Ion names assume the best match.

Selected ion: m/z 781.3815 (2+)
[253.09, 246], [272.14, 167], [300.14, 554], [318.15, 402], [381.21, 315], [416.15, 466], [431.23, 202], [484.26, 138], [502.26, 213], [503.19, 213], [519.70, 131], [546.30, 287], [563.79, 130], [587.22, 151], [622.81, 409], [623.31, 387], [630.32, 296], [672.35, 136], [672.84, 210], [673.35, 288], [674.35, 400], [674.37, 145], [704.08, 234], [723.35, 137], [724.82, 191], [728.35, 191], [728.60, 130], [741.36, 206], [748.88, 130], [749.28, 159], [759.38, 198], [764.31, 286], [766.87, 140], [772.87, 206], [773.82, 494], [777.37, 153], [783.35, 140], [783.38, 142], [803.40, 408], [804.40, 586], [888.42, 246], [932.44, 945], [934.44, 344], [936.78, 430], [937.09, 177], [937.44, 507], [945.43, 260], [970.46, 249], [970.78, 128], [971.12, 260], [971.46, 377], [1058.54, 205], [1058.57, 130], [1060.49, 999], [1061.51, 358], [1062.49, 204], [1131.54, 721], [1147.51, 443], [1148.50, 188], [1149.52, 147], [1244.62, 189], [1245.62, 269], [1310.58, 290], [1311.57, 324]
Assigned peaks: 546.30 -> y6 | 674.35 -> y7 +Q | 803.40 -> y8 +E | 932.44 -> y9 +E | 1060.49 -> y10 +Q | 1131.54 -> y11 +A | 1244.62 -> y12 +L | 622.81 -> y12 2+ | 672.35 -> y13 2+ +V | 318.15 -> b3 +MSV | 431.23 -> b4 +L | 502.26 -> b5 +A | 630.32 -> b6 +Q | 759.38 -> b7 +E | 888.42 -> b8 +E | 300.14 -> b3-H2O | 484.26 -> b5-H2O | 741.36 -> b7-H2O | 772.87 -> precursor-NH3 2+ | 1245.62 -> y12 13C
Hits:
  MSVLAQEEQGGSAVR - 99%
PTMs: none; Calculated mass: 1560.7566 Da; Precursor error: -5.2 ppm; Backbone bonds with an ion: 8 of 14; Protein match: Negative elongation factor C/D (NELFCD, Q8IXH7); Residues: 245-259; Cleavage: one end was not made by the enzyme

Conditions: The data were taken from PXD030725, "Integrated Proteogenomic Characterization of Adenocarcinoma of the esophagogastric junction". organism=Homo sapiens. Experimental condition: material: esophagogastric junction tissue. Digestion enzyme: trypsin. The mass spectrometer was autoflex.